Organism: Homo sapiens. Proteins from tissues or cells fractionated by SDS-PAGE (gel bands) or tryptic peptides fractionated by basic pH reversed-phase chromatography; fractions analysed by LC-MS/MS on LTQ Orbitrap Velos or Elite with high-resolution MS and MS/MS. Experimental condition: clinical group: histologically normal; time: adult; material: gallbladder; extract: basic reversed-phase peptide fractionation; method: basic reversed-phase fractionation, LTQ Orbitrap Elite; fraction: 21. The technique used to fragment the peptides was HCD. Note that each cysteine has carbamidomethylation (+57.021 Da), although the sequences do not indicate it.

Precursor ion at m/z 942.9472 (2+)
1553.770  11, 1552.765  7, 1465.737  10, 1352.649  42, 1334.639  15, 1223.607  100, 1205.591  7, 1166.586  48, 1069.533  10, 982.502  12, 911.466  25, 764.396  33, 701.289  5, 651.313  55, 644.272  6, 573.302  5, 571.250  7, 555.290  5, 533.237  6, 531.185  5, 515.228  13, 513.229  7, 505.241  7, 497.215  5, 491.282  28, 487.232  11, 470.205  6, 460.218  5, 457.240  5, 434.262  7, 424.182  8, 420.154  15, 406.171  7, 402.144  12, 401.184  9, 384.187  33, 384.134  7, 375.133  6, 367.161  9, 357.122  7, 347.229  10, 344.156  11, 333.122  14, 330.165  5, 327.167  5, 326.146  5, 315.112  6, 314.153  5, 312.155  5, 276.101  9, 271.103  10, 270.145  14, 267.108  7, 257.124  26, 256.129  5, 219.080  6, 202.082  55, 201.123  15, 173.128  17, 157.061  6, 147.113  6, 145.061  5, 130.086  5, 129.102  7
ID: SGGMSLEGPSAFLCGSSLK [0.99]
Formula: C79H129N21O28S2; Calculated mass: 1883.8757 Da; Precursor mass error: +2.2 ppm; Bond coverage: 16 of 18; Protein: Complement component C7 (C7, P10643); Residues: 660-678; Organism: Homo sapiens; Order not fixed by the main ion series: S1-G2, S17-L18
Peak assignments:
147.113: y1
347.229: y3
434.262: y4
491.282: y5
651.313: y6
764.396: y7
911.466: y8
982.502: y9
1069.533: y10
1166.586: y11
1223.607: y12
1352.649: y13
1465.737: y14
1552.765: y15
145.061: b2
202.082: b3
333.122: b4
420.154: b5
533.237: b6
129.102: y1-H2O
130.086: y1-NH3
1205.591: y12-H2O
1334.639: y13-H2O
315.112: b4-H2O
402.144: b5-H2O
515.228: b6-H2O
644.272: b7-H2O
701.289: b8-H2O
505.241: a6
173.128: int(SL-CO)
201.123: int(SL)
219.080: int(MS)
256.129: int(PSA)
276.101: int(GMS)
312.155: int(SLE-H2O)
330.165: int(SLE)
1553.770: y15 13C